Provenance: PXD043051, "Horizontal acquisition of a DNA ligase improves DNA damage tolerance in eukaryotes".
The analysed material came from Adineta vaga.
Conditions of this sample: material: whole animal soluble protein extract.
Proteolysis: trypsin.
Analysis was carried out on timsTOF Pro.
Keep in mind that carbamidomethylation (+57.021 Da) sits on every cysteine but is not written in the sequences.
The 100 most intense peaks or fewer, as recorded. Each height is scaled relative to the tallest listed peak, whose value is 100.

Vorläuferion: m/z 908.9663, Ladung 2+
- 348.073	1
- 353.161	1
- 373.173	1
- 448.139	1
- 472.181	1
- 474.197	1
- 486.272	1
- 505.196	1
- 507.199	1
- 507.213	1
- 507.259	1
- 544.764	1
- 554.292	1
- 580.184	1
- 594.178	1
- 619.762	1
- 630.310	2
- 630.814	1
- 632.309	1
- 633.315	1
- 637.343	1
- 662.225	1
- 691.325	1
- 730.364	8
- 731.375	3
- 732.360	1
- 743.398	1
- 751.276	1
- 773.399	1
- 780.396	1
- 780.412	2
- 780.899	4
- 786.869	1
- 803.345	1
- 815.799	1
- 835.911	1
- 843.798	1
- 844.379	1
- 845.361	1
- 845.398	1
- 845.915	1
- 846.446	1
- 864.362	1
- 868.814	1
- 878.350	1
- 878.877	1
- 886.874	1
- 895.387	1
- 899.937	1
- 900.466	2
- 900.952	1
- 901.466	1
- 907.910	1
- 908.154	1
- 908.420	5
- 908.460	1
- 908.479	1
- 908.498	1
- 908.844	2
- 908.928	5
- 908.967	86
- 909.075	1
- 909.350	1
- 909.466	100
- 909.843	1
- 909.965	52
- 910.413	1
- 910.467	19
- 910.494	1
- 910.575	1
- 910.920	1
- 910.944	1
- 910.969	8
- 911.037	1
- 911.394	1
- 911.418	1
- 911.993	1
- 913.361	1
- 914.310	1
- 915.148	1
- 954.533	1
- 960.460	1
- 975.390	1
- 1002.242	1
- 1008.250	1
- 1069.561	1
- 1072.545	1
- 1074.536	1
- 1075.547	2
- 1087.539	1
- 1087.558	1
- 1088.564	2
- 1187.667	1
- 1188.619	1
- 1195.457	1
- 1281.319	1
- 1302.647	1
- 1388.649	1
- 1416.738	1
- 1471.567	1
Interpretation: KESGIDITKDPQAMQR
Conf.: about even, 45%
Could also be: KESGLDITKDPQAMQR (about even, 45%)
I/L variants: identical fragment masses.
Identified fragments, taking the likeliest candidate: {"373.17": "internal SGID", "630.31": "b6", "633.32": "y5", "730.36": "y6", "743.40": "b7", "780.40": "y14^2+", "835.91": "y15-H2O^2+", "845.40": "y7", "908.97": "p^2+", "909.47": "p^2+ isotope", "909.97": "p^2+ 2nd isotope", "910.47": "p^2+ 3rd isotope", "954.53": "b9-H2O", "1069.56": "b10-H2O", "1074.54": "y9", "1087.56": "b10", "1088.56": "b10 isotope", "1302.65": "y11"}